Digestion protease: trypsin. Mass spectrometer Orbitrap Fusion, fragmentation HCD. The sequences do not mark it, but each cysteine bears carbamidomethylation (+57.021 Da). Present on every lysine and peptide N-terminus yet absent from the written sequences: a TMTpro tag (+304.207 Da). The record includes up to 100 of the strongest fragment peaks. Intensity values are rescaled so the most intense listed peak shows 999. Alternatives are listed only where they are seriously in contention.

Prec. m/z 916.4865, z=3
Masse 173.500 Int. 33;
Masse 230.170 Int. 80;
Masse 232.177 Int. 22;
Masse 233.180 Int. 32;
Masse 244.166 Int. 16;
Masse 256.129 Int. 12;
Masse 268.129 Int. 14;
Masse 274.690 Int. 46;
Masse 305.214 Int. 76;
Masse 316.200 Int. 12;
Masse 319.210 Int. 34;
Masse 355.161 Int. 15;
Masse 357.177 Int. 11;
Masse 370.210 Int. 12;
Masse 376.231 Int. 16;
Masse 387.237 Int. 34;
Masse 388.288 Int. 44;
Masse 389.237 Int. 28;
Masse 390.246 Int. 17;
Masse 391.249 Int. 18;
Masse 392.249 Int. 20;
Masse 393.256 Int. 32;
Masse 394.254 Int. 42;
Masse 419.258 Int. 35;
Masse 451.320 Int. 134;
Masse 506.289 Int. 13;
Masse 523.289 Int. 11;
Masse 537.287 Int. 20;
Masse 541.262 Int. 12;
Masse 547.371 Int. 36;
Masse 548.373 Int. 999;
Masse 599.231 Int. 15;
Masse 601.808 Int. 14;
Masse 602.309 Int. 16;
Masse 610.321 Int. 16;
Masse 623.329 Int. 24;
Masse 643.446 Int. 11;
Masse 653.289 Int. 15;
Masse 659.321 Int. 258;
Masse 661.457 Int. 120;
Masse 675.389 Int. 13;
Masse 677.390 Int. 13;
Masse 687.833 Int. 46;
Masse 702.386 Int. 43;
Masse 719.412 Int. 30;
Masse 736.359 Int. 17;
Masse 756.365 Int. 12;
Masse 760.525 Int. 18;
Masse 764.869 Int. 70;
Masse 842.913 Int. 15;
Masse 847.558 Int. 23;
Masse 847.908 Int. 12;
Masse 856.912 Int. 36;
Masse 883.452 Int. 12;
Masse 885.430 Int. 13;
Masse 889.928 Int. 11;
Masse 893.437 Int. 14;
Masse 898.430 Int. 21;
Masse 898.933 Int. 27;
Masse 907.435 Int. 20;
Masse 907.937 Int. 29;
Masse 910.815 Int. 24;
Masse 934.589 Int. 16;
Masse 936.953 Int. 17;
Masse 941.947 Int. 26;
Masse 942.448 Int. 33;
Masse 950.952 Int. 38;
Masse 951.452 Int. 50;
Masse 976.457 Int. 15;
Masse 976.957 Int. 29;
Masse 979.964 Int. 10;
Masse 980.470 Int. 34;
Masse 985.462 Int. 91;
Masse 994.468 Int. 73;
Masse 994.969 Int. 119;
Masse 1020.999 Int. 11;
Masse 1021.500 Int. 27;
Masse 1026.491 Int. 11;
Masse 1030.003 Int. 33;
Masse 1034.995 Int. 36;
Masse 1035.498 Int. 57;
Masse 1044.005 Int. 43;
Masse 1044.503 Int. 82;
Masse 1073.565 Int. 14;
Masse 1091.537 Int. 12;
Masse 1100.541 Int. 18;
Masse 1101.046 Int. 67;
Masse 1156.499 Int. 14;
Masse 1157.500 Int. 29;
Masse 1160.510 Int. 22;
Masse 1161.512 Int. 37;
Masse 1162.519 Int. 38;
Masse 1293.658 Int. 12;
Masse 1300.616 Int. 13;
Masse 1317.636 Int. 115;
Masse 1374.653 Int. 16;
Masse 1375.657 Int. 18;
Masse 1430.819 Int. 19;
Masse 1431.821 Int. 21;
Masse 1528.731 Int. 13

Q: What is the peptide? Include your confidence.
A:
1. NSGRPQEEDGPGPSTSSVIPK | 99%

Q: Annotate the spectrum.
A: y2(2+) at 274.690, tag ion at 305.214, int(PQE) at 355.161, b1 at 419.258, y1 at 451.320, b2 at 506.289, b7(2+) at 537.287, y2 at 548.373, int(PQEED) at 599.231, b8(2+) at 601.808, b8(2+)+i at 602.309, y3-H2O at 643.446, b9(2+) at 659.321, y3 at 661.457, b10(2+) at 687.833, b4-NH3 at 702.386, b4 at 719.412, b11(2+) at 736.359, y4 at 760.525, b12(2+) at 764.869, y5 at 847.558, b14-H2O(2+) at 847.908, b14(2+) at 856.912, b15-H2O(2+) at 898.430, b15-H2O(2+)+i at 898.933, b15(2+) at 907.435, b15(2+)+i at 907.937, precursor-NH3(3+) at 910.815, y6 at 934.589, b16-H2O(2+) at 941.947, b16-H2O(2+)+i at 942.448, b16(2+) at 950.952, b16(2+)+i at 951.452, b17-H2O(2+) at 985.462, b17(2+) at 994.468, b17(2+)+i at 994.969, b18-H2O(2+) at 1034.995, b18-NH3(2+) at 1035.498, b18(2+) at 1044.005, b18(2+)+i at 1044.503, b7 at 1073.565, b19-H2O(2+) at 1091.537, b19(2+) at 1100.541, b9-NH3 at 1300.616, b9 at 1317.636, b10 at 1374.653, b10+i at 1375.657, y12 at 1430.819, y12+i at 1431.821, b12 at 1528.731